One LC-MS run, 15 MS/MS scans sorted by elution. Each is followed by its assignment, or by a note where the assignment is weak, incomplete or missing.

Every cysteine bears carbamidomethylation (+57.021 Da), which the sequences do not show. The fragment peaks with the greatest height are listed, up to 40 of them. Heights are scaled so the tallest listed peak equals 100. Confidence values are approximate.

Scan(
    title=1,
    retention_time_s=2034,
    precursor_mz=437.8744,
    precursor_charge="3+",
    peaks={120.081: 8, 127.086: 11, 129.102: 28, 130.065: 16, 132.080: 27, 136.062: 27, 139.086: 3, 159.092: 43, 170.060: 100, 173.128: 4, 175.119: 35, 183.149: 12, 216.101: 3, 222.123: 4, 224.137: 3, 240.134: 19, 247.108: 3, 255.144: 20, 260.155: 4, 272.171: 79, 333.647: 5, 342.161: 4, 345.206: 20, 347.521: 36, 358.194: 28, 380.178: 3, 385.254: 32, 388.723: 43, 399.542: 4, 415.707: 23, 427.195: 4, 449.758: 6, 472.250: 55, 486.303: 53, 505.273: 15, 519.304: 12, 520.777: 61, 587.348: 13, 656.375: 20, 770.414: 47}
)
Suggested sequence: WEKNS(+79.97)TTLPR
Confidence in the match: 98%
Share of listed intensity explained: 38%
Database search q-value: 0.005
Species: Homo sapiens
Assignments: [(175.12, "y1"), (272.17, "y2"), (385.25, "y3"), (486.30, "y4"), (587.35, "y5"), (255.14, "y2-NH3"), (656.38, "y6-H3PO4"), (770.41, "y7-H3PO4"), (449.76, "y8-H3PO4++"), (427.20, "b3-NH3"), (159.09, "imm(W)")]

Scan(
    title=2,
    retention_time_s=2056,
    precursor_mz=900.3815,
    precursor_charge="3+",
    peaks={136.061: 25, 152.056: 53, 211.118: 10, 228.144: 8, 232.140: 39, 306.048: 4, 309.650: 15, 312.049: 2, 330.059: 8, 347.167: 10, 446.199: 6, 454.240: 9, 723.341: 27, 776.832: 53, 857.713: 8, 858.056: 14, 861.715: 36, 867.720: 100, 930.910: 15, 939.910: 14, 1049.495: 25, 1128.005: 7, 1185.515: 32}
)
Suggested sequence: ARPEPGDGLSS(+79.97)PAGGSYETGDRDDGR
Confidence in the match: 85%
Share of listed intensity explained: 68%
Species: Homo sapiens
Assignments: [(232.14, "y2"), (347.17, "y3"), (309.65, "y5++"), (446.20, "y8++"), (776.83, "y15++"), (228.14, "b2"), (454.24, "b4"), (723.34, "b7"), (939.91, "y19-H3PO4++"), (211.12, "b2-NH3"), (1049.50, "b11-H3PO4"), (1128.01, "b23-H3PO4++"), (1185.52, "b24-H3PO4++"), (867.72, "prec-H3PO4+++")]

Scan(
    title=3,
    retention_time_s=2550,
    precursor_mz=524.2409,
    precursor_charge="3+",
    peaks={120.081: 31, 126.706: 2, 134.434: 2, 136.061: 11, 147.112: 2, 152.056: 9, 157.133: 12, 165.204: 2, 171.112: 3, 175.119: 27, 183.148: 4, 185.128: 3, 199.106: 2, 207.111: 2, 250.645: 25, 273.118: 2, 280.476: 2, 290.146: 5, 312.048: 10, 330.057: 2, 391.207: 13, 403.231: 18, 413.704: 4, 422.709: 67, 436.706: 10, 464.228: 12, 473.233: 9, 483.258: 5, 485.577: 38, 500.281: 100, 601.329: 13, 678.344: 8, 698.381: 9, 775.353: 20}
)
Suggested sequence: FSRPSMS(+79.97)PTPLDR
Confidence in the match: 80%
Next best: FSRPS(+79.97)MSPTPLDR - 15%
Species: Homo sapiens
Assignments for the leading candidate: [(175.12, "y1"), (290.15, "y2"), (403.23, "y3"), (500.28, "y4"), (250.65, "y4++"), (601.33, "y5"), (698.38, "y6"), (391.21, "b3"), (273.12, "y2-NH3"), (483.26, "y4-NH3"), (775.35, "b7-H3PO4"), (436.71, "b8-H3PO4++"), (207.11, "a2"), (171.11, "int. PT-CO"), (199.11, "int. PT"), (120.08, "imm(F)")]

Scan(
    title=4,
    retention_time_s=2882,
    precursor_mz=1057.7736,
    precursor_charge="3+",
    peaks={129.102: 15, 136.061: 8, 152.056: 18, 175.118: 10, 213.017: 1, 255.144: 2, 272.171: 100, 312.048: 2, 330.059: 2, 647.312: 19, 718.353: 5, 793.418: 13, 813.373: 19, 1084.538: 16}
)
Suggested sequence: AAKPGPAEAPS(+79.97)PTAS(+79.97)PSGDAS(+79.97)PPATAPYDPR
Confidence in the match: 30%
Next best: AAKPGPAEAPS(+79.97)PTASPS(+79.97)GDAS(+79.97)PPATAPYDPR - 5%; AAKPGPAEAPSPTAS(+79.97)PS(+79.97)GDAS(+79.97)PPATAPYDPR - 5%
Assignments for the leading candidate: [(175.12, "y1"), (272.17, "y2"), (647.31, "y5"), (718.35, "y6"), (1084.54, "y10"), (793.42, "b9"), (255.14, "y2-NH3")]

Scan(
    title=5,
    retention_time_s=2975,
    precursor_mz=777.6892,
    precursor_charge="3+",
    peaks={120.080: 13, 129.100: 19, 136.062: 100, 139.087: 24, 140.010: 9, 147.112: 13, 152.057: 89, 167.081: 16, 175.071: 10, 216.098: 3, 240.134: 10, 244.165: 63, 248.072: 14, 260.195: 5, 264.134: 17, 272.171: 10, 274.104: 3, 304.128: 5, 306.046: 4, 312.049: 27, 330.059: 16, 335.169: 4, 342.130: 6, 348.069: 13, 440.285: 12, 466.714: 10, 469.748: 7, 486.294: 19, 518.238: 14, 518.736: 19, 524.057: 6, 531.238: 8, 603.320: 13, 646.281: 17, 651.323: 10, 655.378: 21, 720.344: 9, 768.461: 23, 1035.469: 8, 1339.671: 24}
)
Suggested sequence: SSS(+79.97)PPATHFPDETEITNPVPK
Confidence in the match: 60%
Next best: SSSPPAT(+79.97)HFPDETEITNPVPK - 25%
Species: Homo sapiens
Assignments for the leading candidate: [(147.11, "y1"), (244.17, "y2"), (440.29, "y4"), (655.38, "y6"), (768.46, "y7"), (1339.67, "y12"), (175.07, "b2"), (342.13, "int. PDE"), (651.32, "int. PPATHF"), (120.08, "imm(F)")]

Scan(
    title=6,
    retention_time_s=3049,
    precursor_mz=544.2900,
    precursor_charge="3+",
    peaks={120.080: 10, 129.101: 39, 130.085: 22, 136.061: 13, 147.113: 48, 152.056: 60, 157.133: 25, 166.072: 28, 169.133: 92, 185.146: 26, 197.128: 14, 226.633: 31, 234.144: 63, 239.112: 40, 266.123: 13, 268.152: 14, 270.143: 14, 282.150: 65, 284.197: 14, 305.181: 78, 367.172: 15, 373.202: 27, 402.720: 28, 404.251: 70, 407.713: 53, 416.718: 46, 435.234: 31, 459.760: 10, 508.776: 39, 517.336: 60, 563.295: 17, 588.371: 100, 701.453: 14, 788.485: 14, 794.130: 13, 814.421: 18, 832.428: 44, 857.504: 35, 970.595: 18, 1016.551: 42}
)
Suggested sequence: PVTHQLS(+79.97)SLALVASK
Confidence in the match: 98%
Share of listed intensity explained: 76%
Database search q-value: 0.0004
Species: Homo sapiens
Assignments: [(147.11, "y1"), (234.14, "y2"), (305.18, "y3"), (404.25, "y4"), (517.34, "y5"), (588.37, "y6"), (701.45, "y7"), (788.49, "y8"), (197.13, "b2"), (435.23, "b4"), (563.30, "b5"), (282.15, "b5++"), (129.10, "y1-H2O"), (130.09, "y1-NH3"), (857.50, "y9-H3PO4"), (970.60, "y10-H3PO4"), (373.20, "b7-H3PO4++"), (832.43, "b8-H3PO4"), (416.72, "b8-H3PO4++"), (1016.55, "b10-H3PO4"), (508.78, "b10-H3PO4++"), (169.13, "a2"), (239.11, "int. TH"), (266.12, "int. HQ"), (284.20, "int. ALV"), (367.17, "int. THQ")]

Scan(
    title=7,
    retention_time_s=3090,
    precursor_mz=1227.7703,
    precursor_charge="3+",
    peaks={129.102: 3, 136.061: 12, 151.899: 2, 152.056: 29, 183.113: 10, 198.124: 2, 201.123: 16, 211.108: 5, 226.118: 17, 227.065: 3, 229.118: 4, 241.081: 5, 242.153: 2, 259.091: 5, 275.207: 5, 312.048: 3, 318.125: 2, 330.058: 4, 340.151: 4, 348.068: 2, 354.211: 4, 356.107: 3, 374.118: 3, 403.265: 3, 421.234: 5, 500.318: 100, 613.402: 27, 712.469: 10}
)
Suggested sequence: EVEEDS(+79.97)EDEEMSEDEEDDS(+79.97)S(+79.97)GEEVVIPQKK
Confidence in the match: 15%
Next best: EVEEDS(+79.97)EDEEMS(+79.97)EDEEDDSS(+79.97)GEEVVIPQKK - 15%; EVEEDS(+79.97)EDEEMS(+79.97)EDEEDDS(+79.97)SGEEVVIPQKK - 15%; EVEEDSEDEEMS(+79.97)EDEEDDS(+79.97)S(+79.97)GEEVVIPQKK - 10%
Assignments for the leading candidate: [(275.21, "y2"), (403.27, "y3"), (500.32, "y4"), (613.40, "y5"), (712.47, "y6"), (229.12, "b2"), (129.10, "y1-H2O"), (211.11, "b2-H2O"), (340.15, "b3-H2O"), (201.12, "a2"), (198.12, "int. PQ-CO"), (226.12, "int. PQ"), (241.08, "int. EE-H2O"), (259.09, "int. EE"), (354.21, "int. PQK"), (356.11, "int. EED-H2O"), (374.12, "int. EED")]

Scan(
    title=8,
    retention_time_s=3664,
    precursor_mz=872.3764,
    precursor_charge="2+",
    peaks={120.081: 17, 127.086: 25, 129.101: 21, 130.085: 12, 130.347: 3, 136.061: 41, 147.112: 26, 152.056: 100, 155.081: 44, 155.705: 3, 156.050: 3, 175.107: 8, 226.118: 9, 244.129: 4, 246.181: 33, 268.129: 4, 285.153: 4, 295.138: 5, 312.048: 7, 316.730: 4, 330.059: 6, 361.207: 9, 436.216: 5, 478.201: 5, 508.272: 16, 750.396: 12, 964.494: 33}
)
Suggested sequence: GPASGGS(+79.97)GEVDELFDVK
Confidence in the match: 70%
Next best: GPAS(+79.97)GGSGEVDELFDVK - 30%
Species: Homo sapiens
Assignments for the leading candidate: [(147.11, "y1"), (246.18, "y2"), (361.21, "y3"), (508.27, "y4"), (750.40, "y6"), (964.49, "y8"), (155.08, "b2"), (226.12, "b3"), (129.10, "y1-H2O"), (130.09, "y1-NH3"), (295.14, "b4-H2O"), (127.09, "a2"), (120.08, "imm(F)")]

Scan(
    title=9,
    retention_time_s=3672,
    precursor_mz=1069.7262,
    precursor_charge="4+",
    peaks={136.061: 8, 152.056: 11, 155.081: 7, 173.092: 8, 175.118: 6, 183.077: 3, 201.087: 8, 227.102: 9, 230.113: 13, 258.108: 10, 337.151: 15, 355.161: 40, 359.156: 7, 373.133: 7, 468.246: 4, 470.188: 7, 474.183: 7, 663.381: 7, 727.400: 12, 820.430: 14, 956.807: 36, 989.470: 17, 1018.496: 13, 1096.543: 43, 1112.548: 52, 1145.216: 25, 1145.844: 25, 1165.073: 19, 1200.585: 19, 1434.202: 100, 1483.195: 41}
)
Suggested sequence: T(+79.97)SGSSSQRDVFGNGISNDEEIVKFTGSDSWSIFGENWR
Confidence in the match: 35%
Next best: AEADTFMFEGHDTTSSGISWM(+15.99)LFNLAKYPEYQEKCR - 5%
Assignments for the leading candidate: [(175.12, "y1")]

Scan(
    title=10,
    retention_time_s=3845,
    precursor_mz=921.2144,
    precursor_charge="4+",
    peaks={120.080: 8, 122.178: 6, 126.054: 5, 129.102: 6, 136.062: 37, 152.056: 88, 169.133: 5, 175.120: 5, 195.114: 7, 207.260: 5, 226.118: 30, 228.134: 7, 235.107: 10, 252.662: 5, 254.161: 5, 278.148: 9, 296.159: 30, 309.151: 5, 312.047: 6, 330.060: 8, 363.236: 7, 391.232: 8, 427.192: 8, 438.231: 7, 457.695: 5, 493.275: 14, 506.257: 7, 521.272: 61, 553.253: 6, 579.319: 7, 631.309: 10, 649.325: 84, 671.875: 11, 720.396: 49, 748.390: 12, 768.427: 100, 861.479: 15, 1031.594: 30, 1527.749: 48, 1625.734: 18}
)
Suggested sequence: LGS(+79.97)DFGSSRPAASLAQPPTPQPPPVN(+0.98)GILVPNGFSK
Confidence in the match: 40%
Next best: LGSDFGSSRPAAS(+79.97)LAQPPTPQPPPVNGILVPNGFSK picked at isotope +1 - 5%
Assignments for the leading candidate: [(438.23, "y4"), (649.33, "y6"), (748.39, "y7"), (861.48, "y8"), (1031.59, "y10"), (671.88, "y13++"), (720.40, "y14++"), (1625.73, "b16"), (129.10, "y1-H2O"), (631.31, "y6-H2O"), (1527.75, "b16-H3PO4"), (278.15, "int. PPT-H2O"), (296.16, "int. PPT"), (391.23, "int. PPPV"), (506.26, "int. PPPVN(+0.98)"), (521.27, "int. PPTPQ"), (120.08, "imm(F)")]

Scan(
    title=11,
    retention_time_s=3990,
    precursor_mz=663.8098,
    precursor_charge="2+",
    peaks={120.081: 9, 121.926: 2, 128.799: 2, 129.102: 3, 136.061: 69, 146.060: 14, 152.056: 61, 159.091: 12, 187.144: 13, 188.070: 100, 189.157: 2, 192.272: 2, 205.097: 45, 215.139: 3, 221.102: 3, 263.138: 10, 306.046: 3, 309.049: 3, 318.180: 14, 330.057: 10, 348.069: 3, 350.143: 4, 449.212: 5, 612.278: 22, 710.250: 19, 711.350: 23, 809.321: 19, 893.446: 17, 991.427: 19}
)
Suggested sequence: VYT(+79.97)HEVVTLW
Confidence in the match: 99%
Share of listed intensity explained: 36%
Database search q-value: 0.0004
Species: Homo sapiens
Assignments: [(205.10, "y1"), (318.18, "y2"), (263.14, "b2"), (710.25, "b5"), (809.32, "b6"), (612.28, "b5-H3PO4"), (711.35, "b6-H3PO4"), (991.43, "b8-H2O"), (159.09, "imm(W)")]

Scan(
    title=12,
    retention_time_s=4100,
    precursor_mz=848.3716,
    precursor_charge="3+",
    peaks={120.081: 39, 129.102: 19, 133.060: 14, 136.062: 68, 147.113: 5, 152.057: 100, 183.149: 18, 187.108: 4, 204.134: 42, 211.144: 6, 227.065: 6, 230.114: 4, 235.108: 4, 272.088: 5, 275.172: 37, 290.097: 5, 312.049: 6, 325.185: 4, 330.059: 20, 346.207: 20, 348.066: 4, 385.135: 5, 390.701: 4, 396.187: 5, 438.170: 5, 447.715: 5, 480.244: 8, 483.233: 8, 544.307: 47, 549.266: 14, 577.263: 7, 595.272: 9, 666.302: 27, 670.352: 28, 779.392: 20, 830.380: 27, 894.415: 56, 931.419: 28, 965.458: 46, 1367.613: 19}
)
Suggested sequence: PIGPDDAIDALSSDFTCGS(+79.97)PTAAGK
Confidence in the match: 99%
Share of listed intensity explained: 66%
Species: Homo sapiens
Assignments: [(147.11, "y1"), (204.13, "y2"), (275.17, "y3"), (346.21, "y4"), (544.31, "y6"), (211.14, "b2"), (480.24, "b5"), (595.27, "b6"), (666.30, "b7"), (779.39, "b8"), (894.42, "b9"), (965.46, "b10"), (1367.61, "b14"), (129.10, "y1-H2O"), (187.11, "y2-NH3"), (670.35, "y8-H3PO4"), (830.38, "y9-H3PO4"), (931.42, "y10-H3PO4"), (577.26, "b6-H2O"), (183.15, "a2"), (272.09, "int. SSD-H2O"), (290.10, "int. SSD"), (385.14, "int. GPDD"), (120.08, "imm(F)")]

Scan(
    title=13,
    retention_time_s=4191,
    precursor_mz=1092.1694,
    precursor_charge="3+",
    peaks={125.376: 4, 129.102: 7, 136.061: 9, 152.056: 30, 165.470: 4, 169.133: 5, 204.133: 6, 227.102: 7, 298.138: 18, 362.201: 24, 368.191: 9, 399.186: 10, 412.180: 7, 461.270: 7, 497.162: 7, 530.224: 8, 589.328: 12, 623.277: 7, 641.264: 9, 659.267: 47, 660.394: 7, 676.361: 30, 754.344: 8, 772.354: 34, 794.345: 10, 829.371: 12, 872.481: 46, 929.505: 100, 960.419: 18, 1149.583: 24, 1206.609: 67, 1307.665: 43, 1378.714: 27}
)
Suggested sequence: S(+79.97)LSEMEIGMVVGGPEASAAATGGYGPVSGAVSGAK
Confidence in the match: 60%
Next best: SLS(+79.97)EMEIGMVVGGPEASAAATGGYGPVSGAVSGAK - 30%
Species: Homo sapiens
Assignments for the leading candidate: [(362.20, "y4"), (461.27, "y5"), (589.33, "y7"), (676.36, "y8"), (872.48, "y10"), (929.51, "y11"), (1149.58, "y13"), (1206.61, "y14"), (1307.67, "y15"), (497.16, "b4"), (129.10, "y1-H2O"), (399.19, "b4-H3PO4"), (530.22, "b5-H3PO4"), (659.27, "b6-H3PO4"), (772.35, "b7-H3PO4"), (829.37, "b8-H3PO4"), (960.42, "b9-H3PO4"), (227.10, "int. PE"), (298.14, "int. PEA")]

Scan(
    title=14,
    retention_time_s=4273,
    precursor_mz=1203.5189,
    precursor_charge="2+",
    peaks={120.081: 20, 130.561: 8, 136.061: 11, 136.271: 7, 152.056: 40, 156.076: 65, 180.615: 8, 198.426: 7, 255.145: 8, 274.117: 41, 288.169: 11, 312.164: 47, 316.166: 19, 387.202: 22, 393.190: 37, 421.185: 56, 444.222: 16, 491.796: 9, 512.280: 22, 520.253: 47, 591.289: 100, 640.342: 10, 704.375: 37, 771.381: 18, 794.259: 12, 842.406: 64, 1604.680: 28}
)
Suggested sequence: GFS(+79.97)FVAITSDDESQAMQTVGVH
Confidence in the match: 99%
Share of listed intensity explained: 73%
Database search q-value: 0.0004
Species: Homo sapiens
Assignments: [(156.08, "y1"), (255.15, "y2"), (312.16, "y3"), (512.28, "y5"), (640.34, "y6"), (771.38, "y7"), (842.41, "y8"), (1604.68, "y15"), (274.12, "b3-H3PO4"), (421.19, "b4-H3PO4"), (520.25, "b5-H3PO4"), (591.29, "b6-H3PO4"), (704.38, "b7-H3PO4"), (120.08, "imm(F)")]

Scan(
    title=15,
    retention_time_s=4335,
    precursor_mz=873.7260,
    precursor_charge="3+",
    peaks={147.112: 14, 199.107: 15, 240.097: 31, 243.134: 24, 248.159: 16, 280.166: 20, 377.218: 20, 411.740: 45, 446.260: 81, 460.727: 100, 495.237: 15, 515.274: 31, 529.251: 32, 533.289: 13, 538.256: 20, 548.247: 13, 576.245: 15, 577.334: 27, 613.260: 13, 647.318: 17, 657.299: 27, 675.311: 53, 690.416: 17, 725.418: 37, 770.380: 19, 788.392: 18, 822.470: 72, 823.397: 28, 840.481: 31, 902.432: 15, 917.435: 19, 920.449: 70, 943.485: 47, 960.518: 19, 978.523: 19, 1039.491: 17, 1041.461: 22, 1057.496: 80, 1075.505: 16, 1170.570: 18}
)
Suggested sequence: TPS(+79.97)PLVLEGTIEQSS(+79.97)PPLS(+79.97)PTTK
Confidence in the match: 75%
Next best: TPS(+79.97)PLVLEGTIEQS(+79.97)SPPLS(+79.97)PTTK - 20%
Species: Homo sapiens
Assignments for the leading candidate: [(147.11, "y1"), (248.16, "y2"), (446.26, "y4"), (613.26, "y5"), (823.40, "y7"), (920.45, "y8"), (460.73, "y8++"), (199.11, "b2"), (576.25, "b5"), (675.31, "b6"), (788.39, "b7"), (917.44, "b8"), (1075.51, "b10"), (725.42, "y7-H3PO4"), (822.47, "y8-H3PO4"), (902.43, "y8-H2O"), (411.74, "y8-H3PO4++"), (495.24, "y9-H3PO4++"), (577.33, "b6-H3PO4"), (657.30, "b6-H2O"), (690.42, "b7-H3PO4"), (770.38, "b7-H2O"), (1057.50, "b10-H2O"), (1170.57, "b11-H2O"), (548.25, "a5"), (647.32, "a6"), (243.13, "int. LE")]

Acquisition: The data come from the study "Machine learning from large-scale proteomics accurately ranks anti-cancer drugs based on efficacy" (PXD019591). The sample comes from Homo sapiens. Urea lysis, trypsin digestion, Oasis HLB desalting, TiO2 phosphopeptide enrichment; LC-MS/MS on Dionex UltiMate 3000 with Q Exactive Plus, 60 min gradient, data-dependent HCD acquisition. Sample conditions: material: cancer cell line. Protease: trypsin. These spectra were measured on Q Exactive Plus.